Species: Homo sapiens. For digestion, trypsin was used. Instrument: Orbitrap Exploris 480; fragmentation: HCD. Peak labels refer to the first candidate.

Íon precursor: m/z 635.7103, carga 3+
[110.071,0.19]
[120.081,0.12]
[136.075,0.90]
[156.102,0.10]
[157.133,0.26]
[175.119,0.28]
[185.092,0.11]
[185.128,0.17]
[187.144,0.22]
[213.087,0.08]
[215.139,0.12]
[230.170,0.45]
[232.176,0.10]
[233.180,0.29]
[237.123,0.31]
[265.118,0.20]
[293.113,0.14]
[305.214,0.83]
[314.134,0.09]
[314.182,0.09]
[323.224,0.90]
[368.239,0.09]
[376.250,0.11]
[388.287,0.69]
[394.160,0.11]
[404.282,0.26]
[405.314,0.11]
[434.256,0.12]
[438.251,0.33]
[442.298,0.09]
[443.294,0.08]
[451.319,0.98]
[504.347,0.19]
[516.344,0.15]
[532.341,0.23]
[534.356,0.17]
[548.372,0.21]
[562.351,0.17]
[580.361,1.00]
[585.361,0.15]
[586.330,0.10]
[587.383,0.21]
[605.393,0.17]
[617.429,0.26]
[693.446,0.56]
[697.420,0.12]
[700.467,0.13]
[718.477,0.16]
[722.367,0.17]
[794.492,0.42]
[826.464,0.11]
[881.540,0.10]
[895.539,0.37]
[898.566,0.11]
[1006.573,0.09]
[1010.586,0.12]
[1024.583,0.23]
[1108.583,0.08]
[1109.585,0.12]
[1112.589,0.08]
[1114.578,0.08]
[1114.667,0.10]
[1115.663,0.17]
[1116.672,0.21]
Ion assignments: {"136.075": "immonium Y", "157.133": "a(2)", "185.128": "b(2)", "305.214": "tag ion", "394.160": "internal TYE", "451.319": "y(1)", "562.351": "y(2)-H2O", "580.361": "y(2)", "587.383": "internal AK(tmtpro)T-H2O", "605.393": "internal AK(tmtpro)T", "617.429": "b(3)", "693.446": "y(3)", "697.420": "internal K(tmtpro)TY", "700.467": "b(4)-H2O", "718.477": "b(4)", "794.492": "y(4)", "826.464": "internal K(tmtpro)TYE", "881.540": "b(5)", "895.539": "y(5)", "1006.573": "y(6)-H2O", "1010.586": "b(6)", "1024.583": "y(6)"}
First choice: LAK(tmtpro)TYETTLEK(tmtpro) (0.99)
Chemical formula: C74[13C]14H147N15[15N]4O26 | Theoretical neutral mass: 1904.1116 Da | Precursor error: -1.3 ppm | Matched intensity: 48% | Bond coverage: 9 of 10 | Order not fixed by the main ion series: L1-A2